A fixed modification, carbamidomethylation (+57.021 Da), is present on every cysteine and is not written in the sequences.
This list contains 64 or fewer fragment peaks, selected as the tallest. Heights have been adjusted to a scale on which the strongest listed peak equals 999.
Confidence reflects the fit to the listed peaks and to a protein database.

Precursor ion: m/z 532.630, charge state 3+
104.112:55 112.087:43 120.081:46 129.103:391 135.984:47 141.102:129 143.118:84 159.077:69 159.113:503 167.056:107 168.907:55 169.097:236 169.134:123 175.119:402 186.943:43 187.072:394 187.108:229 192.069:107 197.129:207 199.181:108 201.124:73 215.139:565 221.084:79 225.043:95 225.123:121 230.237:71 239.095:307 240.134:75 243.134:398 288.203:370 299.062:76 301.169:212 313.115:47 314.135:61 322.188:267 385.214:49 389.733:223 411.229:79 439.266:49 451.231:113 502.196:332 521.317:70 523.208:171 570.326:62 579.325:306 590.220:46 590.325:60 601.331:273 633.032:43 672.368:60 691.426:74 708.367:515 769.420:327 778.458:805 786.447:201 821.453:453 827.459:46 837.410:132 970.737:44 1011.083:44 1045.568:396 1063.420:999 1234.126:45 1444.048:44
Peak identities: 159.113 a2, 175.119 y1, 288.203 y2, 769.420 y7, 601.331 y5, 169.097 b2-H2O, 187.108 b2, 301.169 y5^2, 240.134 b3-H2O, 314.135 internal PTD, 672.368 y6, 385.214 y7^2, 827.459 b8, 112.087 R-NH3 immonium
Potential peptides: {"SVAKEIQAPAPTDIR": "90%"}
PTMs: none; Monoisotopic mass: 1594.8679 Da; Explained intensity: 24%; Backbone bonds with an ion: 6 of 14; Protein: U3 small nucleolar RNA-interacting protein 2 (Rrp9, Q91WM3); Position in protein: 126-140; Protein's organism: Mus musculus; Measured neutral mass: 1594.868 Da

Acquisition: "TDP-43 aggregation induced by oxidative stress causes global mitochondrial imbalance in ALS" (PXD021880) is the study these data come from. The material is from Mus musculus. Cleavage enzyme: trypsin. Instrument used: Q Exactive HF. The software merged each recognised isotope cluster into one peak at charge 1.